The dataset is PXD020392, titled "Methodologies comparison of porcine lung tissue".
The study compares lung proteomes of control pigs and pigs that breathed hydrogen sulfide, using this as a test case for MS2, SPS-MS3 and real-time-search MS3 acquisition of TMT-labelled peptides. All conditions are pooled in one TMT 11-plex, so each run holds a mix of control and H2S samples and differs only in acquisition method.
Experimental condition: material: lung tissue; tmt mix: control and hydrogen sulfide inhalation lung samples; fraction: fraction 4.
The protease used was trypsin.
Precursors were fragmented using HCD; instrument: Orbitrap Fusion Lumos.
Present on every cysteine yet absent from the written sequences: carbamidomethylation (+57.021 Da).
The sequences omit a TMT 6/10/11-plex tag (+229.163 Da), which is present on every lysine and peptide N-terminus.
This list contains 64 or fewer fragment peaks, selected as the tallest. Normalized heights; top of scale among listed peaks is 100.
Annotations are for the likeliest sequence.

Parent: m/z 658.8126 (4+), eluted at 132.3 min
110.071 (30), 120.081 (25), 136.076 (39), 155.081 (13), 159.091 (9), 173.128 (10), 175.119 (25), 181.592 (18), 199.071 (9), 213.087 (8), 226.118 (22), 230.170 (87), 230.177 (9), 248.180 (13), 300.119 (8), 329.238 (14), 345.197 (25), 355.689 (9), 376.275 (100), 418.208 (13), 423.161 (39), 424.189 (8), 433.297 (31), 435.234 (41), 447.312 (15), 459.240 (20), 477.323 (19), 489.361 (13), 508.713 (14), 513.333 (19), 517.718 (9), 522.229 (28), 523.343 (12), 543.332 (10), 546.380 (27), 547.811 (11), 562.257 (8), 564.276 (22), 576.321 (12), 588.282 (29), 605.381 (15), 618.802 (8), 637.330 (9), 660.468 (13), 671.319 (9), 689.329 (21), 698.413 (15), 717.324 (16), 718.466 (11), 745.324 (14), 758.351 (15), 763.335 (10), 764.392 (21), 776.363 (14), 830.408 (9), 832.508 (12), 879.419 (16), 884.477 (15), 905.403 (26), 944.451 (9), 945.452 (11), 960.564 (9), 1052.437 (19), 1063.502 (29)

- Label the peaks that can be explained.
  imm Y	136.076
y1	175.119
intact tag	230.170
internal PSD	300.119
b1	345.197
y3-NH3	418.208
internal M(ox)YL	424.189
y3	435.234
b3	459.240
y4	564.276
b4	588.282
b5-H2O	671.319
b5	689.329
b6-H2O	758.351
y6	764.392
b6	776.363
y7	879.419
b7	905.403
b8	1052.437
y9	1063.502

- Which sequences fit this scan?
  N(deam)GGETSEM(ox)YLIQPSDSIEPYR - 0.99

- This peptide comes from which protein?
  Fibrinogen beta chain (A0A8D0Z5X4), residues 251 to 271 (not unique: other genes encoding it, 8).